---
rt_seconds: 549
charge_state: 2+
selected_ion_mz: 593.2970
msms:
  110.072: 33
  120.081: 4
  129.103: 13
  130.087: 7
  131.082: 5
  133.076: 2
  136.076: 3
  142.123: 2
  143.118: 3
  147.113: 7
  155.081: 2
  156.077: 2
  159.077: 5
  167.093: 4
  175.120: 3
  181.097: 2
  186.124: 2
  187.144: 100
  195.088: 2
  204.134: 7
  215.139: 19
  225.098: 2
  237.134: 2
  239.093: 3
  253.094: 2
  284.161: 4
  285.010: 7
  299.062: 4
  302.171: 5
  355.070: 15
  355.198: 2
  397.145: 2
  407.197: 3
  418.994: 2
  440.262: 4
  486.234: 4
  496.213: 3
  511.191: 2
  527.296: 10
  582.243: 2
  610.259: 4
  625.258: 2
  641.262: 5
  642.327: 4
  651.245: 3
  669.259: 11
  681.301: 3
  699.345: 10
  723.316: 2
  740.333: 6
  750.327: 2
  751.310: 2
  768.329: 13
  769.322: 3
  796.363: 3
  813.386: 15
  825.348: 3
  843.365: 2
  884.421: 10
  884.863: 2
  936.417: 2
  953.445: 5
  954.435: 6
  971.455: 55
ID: TISANGDSHVGK (almost certain)
Monoisotopic mass: 1184.5786 Da
Explained intensity: 72%
Protein: Heat shock protein 60, mitochondrial (HSP60, P19882)
Protein positions: 170-181
Organism: Saccharomyces cerevisiae
Peptide ends: one end was not made by the enzyme
Marked peaks:
110.072  Imm-H
129.103  y(1)-H2O
130.087  y(1)-NH3
131.082  internal SA-CO
147.113  y(1)
159.077  internal SA
186.124  y(2)-H2O
187.144  a(2)
204.134  y(2)
215.139  b(2)
225.098  internal SH
237.134  internal HV
284.161  b(3)-H2O
302.171  b(3)
355.198  b(4)-H2O
397.145  internal GDSH
407.197  y(8)^2
440.262  y(4)
486.234  y(10)^2
527.296  y(5)
642.327  y(6)
699.345  y(7)
796.363  y(8)-NH3
813.386  y(8)
884.421  y(9)
953.445  y(10)-H2O
954.435  y(10)-NH3
971.455  y(10)

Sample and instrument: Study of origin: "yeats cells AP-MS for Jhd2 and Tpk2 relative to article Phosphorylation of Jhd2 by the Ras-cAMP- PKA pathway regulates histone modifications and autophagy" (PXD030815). The origin of the sample is Saccharomyces cerevisiae. Recorded for this sample: material: affinity-purified protein complexes from cell lysate; medium: YPD rich medium; time: grown to OD600 1.0; extract: anti-FLAG or IgG bead affinity purification, on-bead trypsin digest. The protease here was trypsin. Mass spectrometer: Q Exactive HF. Fragmentation method: HCD.